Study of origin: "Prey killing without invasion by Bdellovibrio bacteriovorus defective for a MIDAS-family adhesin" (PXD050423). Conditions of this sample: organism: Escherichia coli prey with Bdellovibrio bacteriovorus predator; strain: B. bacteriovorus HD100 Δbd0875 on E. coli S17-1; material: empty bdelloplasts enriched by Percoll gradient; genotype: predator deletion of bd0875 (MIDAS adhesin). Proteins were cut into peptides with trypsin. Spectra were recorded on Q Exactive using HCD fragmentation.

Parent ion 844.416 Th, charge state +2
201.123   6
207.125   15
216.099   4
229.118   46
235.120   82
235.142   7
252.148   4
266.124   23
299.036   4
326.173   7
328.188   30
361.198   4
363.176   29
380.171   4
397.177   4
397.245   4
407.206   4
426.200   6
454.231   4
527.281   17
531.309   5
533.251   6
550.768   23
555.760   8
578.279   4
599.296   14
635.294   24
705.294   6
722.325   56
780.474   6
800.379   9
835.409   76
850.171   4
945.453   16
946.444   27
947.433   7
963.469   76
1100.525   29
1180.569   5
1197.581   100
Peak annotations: a2 (201.123), internal PH-CO (207.125), internal SQ (216.099), b2 (229.118), internal PH (235.120), internal HQ (266.124), b3 (328.188), internal PHQ (363.176), y10++ (550.768), y5 (578.279), y11++ (599.296), y6 (635.294), y7-NH3 (705.294), y7 (722.325), y8 (835.409), y9-H2O (945.453), y9-NH3 (946.444), y9 (963.469), y10 (1100.525), y11-NH3 (1180.569), y11 (1197.581)
What it could be:
#1 LDVYPHQLSGGMSQR	confident
PTMs: none
Chemical formula: C72H114N22O23S
Calculated mass: 1686.8148 Da
Matched intensity: 86%
Stretches of unproven order: L1-D2, G11-R15